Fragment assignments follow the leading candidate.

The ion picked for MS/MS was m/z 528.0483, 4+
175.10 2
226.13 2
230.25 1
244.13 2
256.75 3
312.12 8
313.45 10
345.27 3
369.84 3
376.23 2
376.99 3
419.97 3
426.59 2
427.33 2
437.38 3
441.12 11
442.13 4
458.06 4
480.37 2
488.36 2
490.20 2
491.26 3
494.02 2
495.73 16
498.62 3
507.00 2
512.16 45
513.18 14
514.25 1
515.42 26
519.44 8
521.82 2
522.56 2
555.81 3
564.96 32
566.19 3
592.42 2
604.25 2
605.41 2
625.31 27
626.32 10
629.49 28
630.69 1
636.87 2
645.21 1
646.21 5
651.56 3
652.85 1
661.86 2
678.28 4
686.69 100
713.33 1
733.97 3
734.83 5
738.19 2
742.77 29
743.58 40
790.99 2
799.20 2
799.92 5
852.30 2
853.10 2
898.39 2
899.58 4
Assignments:
ion	m/z
y1 +R	175.10
y2 +H	312.12
y3 +E	441.12
y4 +A	512.16
y4^2	256.75
y5 +L	625.31
y5^2	313.45
y6^2 +L	369.84
y7^2 +N	426.59
y8^2 +E	491.26
b1 +[TMT6plex]-D	345.27
b5^2	515.42
b6^2 +V	564.96
b7^2 +E	629.49
b8^2 +N	686.69
b9^2 +L	742.77
b12^2 +LAE	899.58
y3 isotope	442.13
y4 isotope	513.18
y5 isotope	626.32
First choice: [TMT6plex]-DK[TMT6plex]PTEVENLLAEHR (0.99)
Molecular formula: C86[13C]8H155N23[15N]2O29
Calculated monoisotopic mass: 2108.1632 Da
Precursor error: +0.4 ppm
Matched intensity: 69%
Bond coverage: 10 of 13

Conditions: The study's record names Homo sapiens and Mus musculus. Recorded for this sample: material: hippocampus; tmt channels: Ubqln2 knockout and wild type littermates mixed; method: TMT10-plex SPS-MS3, Orbitrap Fusion; fraction: 2. Cleaved with trypsin. Fragmentation | CID. Low-resolution MS/MS; allow 0.5 m/z on fragment masses.